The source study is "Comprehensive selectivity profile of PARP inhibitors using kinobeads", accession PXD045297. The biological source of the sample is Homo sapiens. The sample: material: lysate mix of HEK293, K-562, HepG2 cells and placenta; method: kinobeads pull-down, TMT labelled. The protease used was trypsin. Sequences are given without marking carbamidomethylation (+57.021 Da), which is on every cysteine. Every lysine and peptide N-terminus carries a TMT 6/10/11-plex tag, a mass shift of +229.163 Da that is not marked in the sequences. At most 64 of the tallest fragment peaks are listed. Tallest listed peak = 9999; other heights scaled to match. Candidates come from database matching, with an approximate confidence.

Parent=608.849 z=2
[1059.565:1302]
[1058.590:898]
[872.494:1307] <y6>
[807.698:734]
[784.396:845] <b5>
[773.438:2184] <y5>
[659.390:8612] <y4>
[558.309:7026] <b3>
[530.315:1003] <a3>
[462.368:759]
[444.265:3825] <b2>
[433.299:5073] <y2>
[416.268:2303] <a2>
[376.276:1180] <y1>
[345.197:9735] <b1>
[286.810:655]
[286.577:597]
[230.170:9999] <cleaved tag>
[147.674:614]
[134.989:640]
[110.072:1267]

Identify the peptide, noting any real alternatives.
DVNPEGK
Probability correct: 98%

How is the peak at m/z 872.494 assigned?
m/z 872.494 is y6: the last 6 residues (VNPEGK), charge 1+.

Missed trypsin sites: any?
Zero.

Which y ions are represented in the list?
y1, y2, y4, y5 and y6.